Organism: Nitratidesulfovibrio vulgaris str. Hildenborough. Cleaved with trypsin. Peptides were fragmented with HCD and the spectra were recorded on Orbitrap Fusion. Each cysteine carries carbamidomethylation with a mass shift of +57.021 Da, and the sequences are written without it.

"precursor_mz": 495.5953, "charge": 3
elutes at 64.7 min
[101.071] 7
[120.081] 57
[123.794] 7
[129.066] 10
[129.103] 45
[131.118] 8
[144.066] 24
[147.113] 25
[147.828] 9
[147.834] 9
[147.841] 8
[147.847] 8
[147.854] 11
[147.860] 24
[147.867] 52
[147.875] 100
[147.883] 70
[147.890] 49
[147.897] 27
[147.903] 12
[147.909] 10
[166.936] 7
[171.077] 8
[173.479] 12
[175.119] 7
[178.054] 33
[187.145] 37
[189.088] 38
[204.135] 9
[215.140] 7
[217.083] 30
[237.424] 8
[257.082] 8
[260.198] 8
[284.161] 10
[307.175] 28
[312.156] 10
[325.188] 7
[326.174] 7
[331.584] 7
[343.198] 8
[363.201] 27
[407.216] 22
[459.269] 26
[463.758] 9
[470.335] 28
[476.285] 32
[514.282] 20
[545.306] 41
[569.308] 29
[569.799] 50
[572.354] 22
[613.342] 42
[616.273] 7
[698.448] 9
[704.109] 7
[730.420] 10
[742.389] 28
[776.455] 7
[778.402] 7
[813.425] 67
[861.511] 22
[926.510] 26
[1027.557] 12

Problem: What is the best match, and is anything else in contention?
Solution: DTIQTIAEHISTR, secure

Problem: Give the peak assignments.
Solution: y1 +R at 175.119, y3 +ST at 363.201, y4 +I at 476.285, y5 +H at 613.342, y5^2+ at 307.175, y6 +E at 742.389, y7 +A at 813.425, y7^2+ at 407.216, y8 +I at 926.510, y8^2+ at 463.758, y9 +T at 1027.557, y9^2+ at 514.282, b2 +DT at 217.083, y10-18^2+ at 569.308, y10-17^2+ at 569.799, b3-18 at 312.156, a2 at 189.088, internal-TIQ-18 at 325.188, internal-TIQ at 343.198, Imm-Q at 101.071

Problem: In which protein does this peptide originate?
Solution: Membrane protein, putative (DVU_3296, Q725X8), residues 6 to 18.

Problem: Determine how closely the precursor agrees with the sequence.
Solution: Calculation gives m/z 495.5950, hence an error of +0.7 ppm.